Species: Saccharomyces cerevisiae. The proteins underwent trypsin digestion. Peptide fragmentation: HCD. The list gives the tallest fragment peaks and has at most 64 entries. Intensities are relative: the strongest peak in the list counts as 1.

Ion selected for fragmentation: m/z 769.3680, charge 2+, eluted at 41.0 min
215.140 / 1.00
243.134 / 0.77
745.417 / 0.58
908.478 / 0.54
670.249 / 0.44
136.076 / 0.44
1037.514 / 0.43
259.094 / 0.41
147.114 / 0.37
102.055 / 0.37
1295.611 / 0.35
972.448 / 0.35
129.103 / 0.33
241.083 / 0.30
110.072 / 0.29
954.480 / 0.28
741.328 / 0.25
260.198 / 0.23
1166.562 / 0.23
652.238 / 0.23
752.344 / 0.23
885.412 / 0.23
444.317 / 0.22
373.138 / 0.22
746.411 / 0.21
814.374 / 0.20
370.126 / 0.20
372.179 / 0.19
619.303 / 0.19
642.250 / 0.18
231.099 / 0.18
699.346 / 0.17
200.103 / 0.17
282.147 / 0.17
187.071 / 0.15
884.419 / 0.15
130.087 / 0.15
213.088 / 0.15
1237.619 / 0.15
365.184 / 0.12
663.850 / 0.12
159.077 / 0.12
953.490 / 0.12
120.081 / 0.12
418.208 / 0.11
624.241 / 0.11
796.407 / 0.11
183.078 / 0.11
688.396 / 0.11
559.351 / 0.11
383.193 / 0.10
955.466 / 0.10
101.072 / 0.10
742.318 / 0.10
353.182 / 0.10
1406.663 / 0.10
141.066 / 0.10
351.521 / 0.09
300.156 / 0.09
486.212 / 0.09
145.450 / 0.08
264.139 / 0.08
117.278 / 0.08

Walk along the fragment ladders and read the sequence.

In neutral form, the 2+ precursor at m/z 769.3680 has a mass of 1536.721 Da.

Series: y; read from: C-terminus; start: water plus a proton (19.018):
y1 147.114: +128.096 = K
y2 260.198: +113.084 = L/I
y4 444.317: +184.119 = possibly A + L/I
y5 559.351: +115.034 = D
y6 688.396: +129.045 = E
y7 745.417: +57.021 = G
y8 908.478: +163.061 = Y
y9 1037.514: +129.036 = E
y10 1166.562: +129.048 = E
y11 1295.611: +129.049 = E
Going from the last y ion to the whole peptide (MH+): 242.12 = possibly E + L/I, or N + Q

b ions: N-terminus first, starting mass one proton (1.007):
b2 243.134: +242.127 = possibly E + L/I, or K + N
b3 372.179: +129.045 = E

Result: {242.127}EEEYGED{184.119}LK, incomplete where a mass is shown. Mass does not tell L from I, so L stands for either.

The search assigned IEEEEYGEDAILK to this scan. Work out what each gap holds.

IE accounts for the 242.127 gap (calc. 242.127).
AI accounts for the 184.119 gap (calc. 184.121).
Total: 1536.720 Da calculated, 1536.721 Da from the precursor.

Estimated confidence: confident, 99%
Matched peaks: 215.140 = a2, 243.134 = b2, 745.417 = y7, 908.478 = y8, 136.076 = imm Y, 1037.514 = y9, 259.094 = internal-EE, 147.114 = y1, 102.055 = imm E, 1295.611 = y11, 129.103 = y1-H2O, 241.083 = internal-EE-H2O, 260.198 = y2, 1166.562 = y10, 444.317 = y4, 373.138 = internal-GEDA, 372.179 = b3, 231.099 = internal-EE-CO, 187.071 = internal-GE, 130.087 = y1-NH3, 159.077 = internal-GE-CO, 688.396 = y6, 559.351 = y5, 1406.663 = y12-H2O, 300.156 = internal-DAI